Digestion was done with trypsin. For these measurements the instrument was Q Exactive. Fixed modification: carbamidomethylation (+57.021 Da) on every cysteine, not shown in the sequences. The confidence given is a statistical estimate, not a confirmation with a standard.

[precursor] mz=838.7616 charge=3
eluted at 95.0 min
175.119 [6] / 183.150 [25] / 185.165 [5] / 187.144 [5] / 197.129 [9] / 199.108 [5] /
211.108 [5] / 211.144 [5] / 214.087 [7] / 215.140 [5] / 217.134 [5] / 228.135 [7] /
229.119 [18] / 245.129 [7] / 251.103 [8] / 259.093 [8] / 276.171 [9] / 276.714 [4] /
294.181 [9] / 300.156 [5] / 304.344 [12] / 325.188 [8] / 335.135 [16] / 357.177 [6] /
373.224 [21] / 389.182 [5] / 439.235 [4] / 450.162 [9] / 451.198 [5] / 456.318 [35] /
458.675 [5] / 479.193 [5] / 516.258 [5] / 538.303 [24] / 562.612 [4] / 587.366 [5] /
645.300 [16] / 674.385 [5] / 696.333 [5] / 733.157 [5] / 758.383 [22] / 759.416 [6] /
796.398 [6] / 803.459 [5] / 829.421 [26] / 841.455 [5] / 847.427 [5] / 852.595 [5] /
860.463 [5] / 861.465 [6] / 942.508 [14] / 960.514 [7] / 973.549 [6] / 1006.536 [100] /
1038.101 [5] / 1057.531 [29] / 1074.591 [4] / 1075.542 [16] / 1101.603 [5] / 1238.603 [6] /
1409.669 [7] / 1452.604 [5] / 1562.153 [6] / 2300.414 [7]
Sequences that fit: {"EPGLHELALDYNGVPLNGSPFKF": "90%"}
Molecular formula: C117H172N28O34; Precursor error: +1.5 ppm; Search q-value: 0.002; Residues whose order the peaks leave open: E1-A8, N12-G13, P15-L16, N17-S19, P20-F21, K22-F23
Explained peaks: 183.150: internal PL-CO | 197.129: internal VP | 199.108: a(2) | 211.144: internal PL | 217.134: internal PF-CO | 228.135: internal LN | 229.119: internal LD | 245.129: internal PF | 276.171: y(2)-H2O | 294.181: y(2) | 300.156: internal ALD | 325.188: internal PLN | 335.135: internal YNG | 373.224: internal PFK | 389.182: internal GSPF | 450.162: internal DYNG | 516.258: b(5)-H2O | 538.303: y(4) | 645.300: b(6)-H2O | 696.333: b(13)-H2O^2+ | 758.383: b(7)-H2O | 796.398: y(7) | 829.421: b(8)-H2O | 847.427: b(8) | 942.508: b(9)-H2O | 960.514: b(9) | 1006.536: y(9) | 1057.531: b(10)-H2O | 1075.542: b(10) | 1238.603: b(11) | 1409.669: b(13)